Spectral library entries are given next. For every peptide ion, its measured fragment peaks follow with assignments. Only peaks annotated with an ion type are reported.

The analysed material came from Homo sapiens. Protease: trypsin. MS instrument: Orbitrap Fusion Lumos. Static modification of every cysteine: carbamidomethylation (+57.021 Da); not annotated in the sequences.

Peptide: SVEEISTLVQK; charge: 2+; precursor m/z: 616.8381
BEGIN PEAKS
	129.102, 13 y1-H2O+
	130.086, 10 y1-NH3+
	147.112, 20 y1+
	159.113, 100 a2+
	187.108, 38 b2+
	257.162, 8 y2-H2O+
	258.145, 15 y2-NH3+
	275.172, 16 y2+
	284.160, 6 internal IST-H2O
	302.171, 7 internal IST
	316.151, 14 b3+
	372.178, 3 internal EEI
	374.241, 18 y3+
	401.238, 5 internal STLV
	445.195, 16 b4+
	487.327, 12 y4+
	588.374, 12 y5+
	675.407, 57 y6+
	788.491, 29 y7+
	899.522, 4 y8-H2O+
	900.505, 4 y8-NH3+
	917.533, 24 y8+
	1028.573, 9 y9-H2O+
	1046.578, 48 y9+
END PEAKS
Estimated probability: 0.99